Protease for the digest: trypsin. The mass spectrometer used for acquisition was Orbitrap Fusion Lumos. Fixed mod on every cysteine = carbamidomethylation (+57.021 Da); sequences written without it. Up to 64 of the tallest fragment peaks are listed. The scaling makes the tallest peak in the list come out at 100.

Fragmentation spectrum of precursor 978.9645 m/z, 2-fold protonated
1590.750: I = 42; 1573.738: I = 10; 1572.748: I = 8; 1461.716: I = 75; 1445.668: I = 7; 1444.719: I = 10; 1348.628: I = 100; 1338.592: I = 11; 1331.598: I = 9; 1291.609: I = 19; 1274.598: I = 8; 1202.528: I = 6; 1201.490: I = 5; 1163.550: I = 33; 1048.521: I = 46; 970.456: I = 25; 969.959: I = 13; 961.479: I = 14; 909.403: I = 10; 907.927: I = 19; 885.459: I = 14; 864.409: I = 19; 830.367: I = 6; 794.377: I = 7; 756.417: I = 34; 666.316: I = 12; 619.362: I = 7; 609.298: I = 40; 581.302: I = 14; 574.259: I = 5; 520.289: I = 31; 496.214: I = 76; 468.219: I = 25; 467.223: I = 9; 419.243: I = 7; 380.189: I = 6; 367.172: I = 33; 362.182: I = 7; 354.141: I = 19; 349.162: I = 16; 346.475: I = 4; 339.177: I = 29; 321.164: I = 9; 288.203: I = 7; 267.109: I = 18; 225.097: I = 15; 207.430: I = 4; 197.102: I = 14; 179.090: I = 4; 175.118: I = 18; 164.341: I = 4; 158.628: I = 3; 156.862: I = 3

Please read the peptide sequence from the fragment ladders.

The precursor at m/z 978.9645 with charge 2+ has a neutral mass of 1955.914 Da.

From a start of water plus a proton (19.018), the y ions read from the C-terminal end:
y1 175.118: +156.100 = R
y2 288.203: +113.085 = L/I
y3 419.243: +131.040 = M
y4 520.289: +101.046 = T
y5 619.362: +99.073 = V
y6 756.417: +137.055 = H
y7 885.459: +129.042 = E
y8 1048.521: +163.062 = Y
y9 1163.550: +115.029 = D
y10 1291.609: +128.059 = Q
y11 1348.628: +57.019 = G
y12 1461.716: +113.088 = L/I
y13 1590.750: +129.034 = E
Interval from the last y ion to the full peptide (MH+): 366.17 = a gap, not read here

b ions, from the N-terminus, starting at a proton (1.007):
b 367.172: +366.165 = a gap, not read here
b 496.214: +129.042 = E
b 609.298: +113.084 = L/I
b 666.316: +57.018 = G
b 794.377: +128.061 = Q
b 909.403: +115.026 = D

Together the steps give [366.165 Da]ELGQDYEHVTMLR, with each open stretch written as its mass. Read L as L or I.

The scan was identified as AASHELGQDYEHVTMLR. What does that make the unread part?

AASH accounts for the 366.165 gap (calc. 366.165).
Peptide mass: 1955.916 Da (calculated).

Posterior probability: 99%
Identified fragments:
175.118	y1
288.203	y2
419.243	y3
520.289	y4
619.362	y5
756.417	y6
885.459	y7
1048.521	y8
1163.550	y9
1291.609	y10
1348.628	y11
1461.716	y12
1590.750	y13
864.409	y14^2
907.927	y15^2
367.172	b4
496.214	b5
609.298	b6
666.316	b7
794.377	b8
909.403	b9
1331.598	y11-NH3
1572.748	y13-H2O
1573.738	y13-NH3
349.162	b4-H2O
339.177	a4
468.219	a5
581.302	a6
969.959	p-H2O^2
970.456	p-NH3^2
197.102	SH-CO internal
225.097	SH internal
267.109	HE internal
354.141	SHE internal
362.182	HEL-H2O internal
380.189	HEL internal
467.223	SHEL internal